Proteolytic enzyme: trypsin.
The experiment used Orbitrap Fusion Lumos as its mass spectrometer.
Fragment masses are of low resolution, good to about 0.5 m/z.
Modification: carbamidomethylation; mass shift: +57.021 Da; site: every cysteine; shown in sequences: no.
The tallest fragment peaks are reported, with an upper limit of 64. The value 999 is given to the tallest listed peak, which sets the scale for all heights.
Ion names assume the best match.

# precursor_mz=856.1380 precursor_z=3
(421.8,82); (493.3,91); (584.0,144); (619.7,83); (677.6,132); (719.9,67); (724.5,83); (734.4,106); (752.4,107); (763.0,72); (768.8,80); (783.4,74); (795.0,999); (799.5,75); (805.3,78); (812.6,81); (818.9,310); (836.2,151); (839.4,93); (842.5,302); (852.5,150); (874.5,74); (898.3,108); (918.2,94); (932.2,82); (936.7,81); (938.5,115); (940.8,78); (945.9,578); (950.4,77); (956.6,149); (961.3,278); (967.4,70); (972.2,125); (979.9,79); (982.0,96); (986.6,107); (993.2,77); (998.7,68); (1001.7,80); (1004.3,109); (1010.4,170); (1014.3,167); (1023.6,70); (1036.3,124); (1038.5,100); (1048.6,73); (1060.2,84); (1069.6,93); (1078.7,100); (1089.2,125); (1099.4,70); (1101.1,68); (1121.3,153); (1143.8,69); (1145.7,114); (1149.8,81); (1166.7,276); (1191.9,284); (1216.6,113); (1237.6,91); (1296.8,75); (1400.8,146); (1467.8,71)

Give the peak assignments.
y7 at 842.5, y7++ at 421.8, y8 at 956.6, y9 at 1069.6, y10 at 1166.7, y10++ at 584.0, y11 at 1237.6, y11++ at 619.7, y13 at 1467.8, y13++ at 734.4, y17++ at 945.9, y18++ at 1014.3, y19++ at 1078.7, y21++ at 1191.9, y21+++ at 795.0, y22+++ at 818.9, b9 at 986.6, b13 at 1400.8, y8-H2O at 938.5, y10-NH3 at 1149.8, y17-H2O++ at 936.7

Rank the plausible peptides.
IAPEEHPVLLTEAPLNPKANREK
Confidence: 0.99
Alternative assignments: none in contention

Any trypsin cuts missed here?
missed=2; after K18 and R21.